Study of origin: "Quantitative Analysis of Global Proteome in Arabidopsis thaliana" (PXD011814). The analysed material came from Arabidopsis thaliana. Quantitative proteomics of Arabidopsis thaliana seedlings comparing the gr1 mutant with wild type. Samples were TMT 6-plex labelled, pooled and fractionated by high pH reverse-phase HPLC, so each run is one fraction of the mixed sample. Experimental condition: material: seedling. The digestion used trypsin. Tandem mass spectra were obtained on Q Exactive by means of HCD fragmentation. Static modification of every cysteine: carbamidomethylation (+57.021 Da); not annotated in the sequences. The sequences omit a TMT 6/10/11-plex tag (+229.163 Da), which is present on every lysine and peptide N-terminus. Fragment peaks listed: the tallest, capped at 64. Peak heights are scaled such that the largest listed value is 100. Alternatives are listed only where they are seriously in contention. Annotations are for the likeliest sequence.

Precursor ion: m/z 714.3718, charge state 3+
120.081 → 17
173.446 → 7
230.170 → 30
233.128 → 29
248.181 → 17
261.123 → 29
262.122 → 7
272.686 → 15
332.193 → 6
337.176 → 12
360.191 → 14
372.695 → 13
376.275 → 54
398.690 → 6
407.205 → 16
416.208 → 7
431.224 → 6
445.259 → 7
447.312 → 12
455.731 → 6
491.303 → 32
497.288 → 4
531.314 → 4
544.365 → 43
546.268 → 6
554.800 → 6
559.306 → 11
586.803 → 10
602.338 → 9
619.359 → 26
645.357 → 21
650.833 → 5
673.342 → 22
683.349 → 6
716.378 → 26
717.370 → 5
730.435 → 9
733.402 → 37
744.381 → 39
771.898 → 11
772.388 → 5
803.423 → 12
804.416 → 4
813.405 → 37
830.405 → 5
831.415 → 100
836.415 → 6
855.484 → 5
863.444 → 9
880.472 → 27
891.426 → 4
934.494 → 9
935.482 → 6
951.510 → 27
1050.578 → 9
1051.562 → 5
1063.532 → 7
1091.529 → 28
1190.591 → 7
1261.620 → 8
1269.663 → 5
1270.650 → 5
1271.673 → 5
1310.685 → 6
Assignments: 376.275 [y1] | 491.303 [y2] | 619.359 [y3] | 733.402 [y4] | 880.472 [y5] | 951.510 [y6] | 1050.578 [y7] | 1310.685 [y9] | 445.259 [b2] | 559.306 [b3] | 673.342 [b4] | 744.381 [b5] | 831.415 [b6] | 1091.529 [b8] | 1190.591 [b9] | 1261.620 [b10] | 602.338 [y3-NH3] | 716.378 [y4-NH3] | 863.444 [y5-NH3] | 813.405 [b6-H2O] | 531.314 [a3] | 803.423 [a6] | 1063.532 [a8] | 233.128 [int PY-CO] | 261.123 [int PY] | 360.191 [int PYV] | 120.081 [Imm-F] | 230.170 [whole tag]
Rank 1: SQNNASPYVAFNQDK (0.99)
Modified residues: only the fixed ones | Mass error: -0.9 ppm | Matched intensity: 68% | Cleavages seen: 12 of 14